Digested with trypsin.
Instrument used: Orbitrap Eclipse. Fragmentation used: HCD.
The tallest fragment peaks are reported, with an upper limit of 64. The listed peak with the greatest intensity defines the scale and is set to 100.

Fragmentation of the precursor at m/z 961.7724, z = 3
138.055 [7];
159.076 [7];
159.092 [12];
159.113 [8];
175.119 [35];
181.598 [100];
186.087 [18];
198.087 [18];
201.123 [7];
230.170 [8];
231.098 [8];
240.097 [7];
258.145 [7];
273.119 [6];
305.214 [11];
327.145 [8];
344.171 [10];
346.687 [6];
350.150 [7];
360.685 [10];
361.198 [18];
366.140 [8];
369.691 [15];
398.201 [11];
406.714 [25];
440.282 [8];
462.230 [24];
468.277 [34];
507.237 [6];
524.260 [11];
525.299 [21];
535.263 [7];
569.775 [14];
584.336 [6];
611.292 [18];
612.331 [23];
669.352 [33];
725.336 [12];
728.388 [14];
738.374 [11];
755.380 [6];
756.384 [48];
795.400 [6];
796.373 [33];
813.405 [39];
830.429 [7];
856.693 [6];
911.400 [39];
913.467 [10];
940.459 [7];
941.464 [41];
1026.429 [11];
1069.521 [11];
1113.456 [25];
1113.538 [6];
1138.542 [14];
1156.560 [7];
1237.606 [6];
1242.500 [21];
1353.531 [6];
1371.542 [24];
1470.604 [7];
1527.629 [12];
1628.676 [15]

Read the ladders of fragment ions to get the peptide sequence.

Precursor (3+) at m/z 961.7724: neutral mass 2882.295 Da.

Series: y; read from: C-terminus; start: water plus a proton (19.018):
y1 175.119: +156.101 = R
y2 361.198: +186.079 = W
y3 524.260: +163.062 = Y
y4 611.292: +87.032 = S
y5 725.336: +114.044 = N
y6 796.373: +71.037 = A
y7 911.400: +115.027 = D
y8 1026.429: +115.029 = D
y9 1113.456: +87.027 = S
y10 1242.500: +129.044 = E
y11 1371.542: +129.042 = E
y12 1470.604: +99.062 = V
y13 1527.629: +57.025 = G
y14 1628.676: +101.047 = T
Remaining mass between the last y ion and MH+: 1254.63 = residues not identified by this step

b series read N-terminus first; origin at a proton (1.007):
b1 468.277: +467.270 = Y with the terminal +304.21
b2 525.299: +57.022 = G
b3 612.331: +87.032 = S
b4 669.352: +57.021 = G
b5 756.384: +87.032 = S
b6 813.405: +57.021 = G
b7 941.464: +128.059 = Q
b8 1069.521: +128.057 = Q
b9 1156.560: +87.039 = S

b 1156.560 plus y 1628.676 differs from the neutral mass plus two protons by 99.07 = V

The assignment is (+304.21)-YGSGSGQQSVTGVEESDDANSYWR, and calculation gives its mass as 2882.292 Da.

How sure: 99%
Ions assigned: 159.08 = TG internal, 159.09 = immonium W, 175.12 = y1, 186.09 = GQ internal, 201.12 = VT internal, 258.15 = VTG internal, 273.12 = SGQ internal, 305.21 = tag ion, 344.17 = y2-NH3, 350.15 = YW internal, 361.20 = y2, 440.28 = a1, 468.28 = b1, 507.24 = y3-NH3, 524.26 = y3, 525.30 = b2, 584.34 = a3, 611.29 = y4, 612.33 = b3, 669.35 = b4, 725.34 = y5, 728.39 = a5, 738.37 = b5-H2O, 756.38 = b5, 795.40 = b6-H2O, 796.37 = y6, 813.41 = b6, 911.40 = y7, 913.47 = a7, 941.46 = b7, 1026.43 = y8, 1069.52 = b8, 1113.46 = y9, 1138.54 = b9-H2O, 1156.56 = b9, 1237.61 = b10-H2O, 1242.50 = y10, 1353.53 = y11-H2O, 1371.54 = y11, 1470.60 = y12, 1527.63 = y13, 1628.68 = y14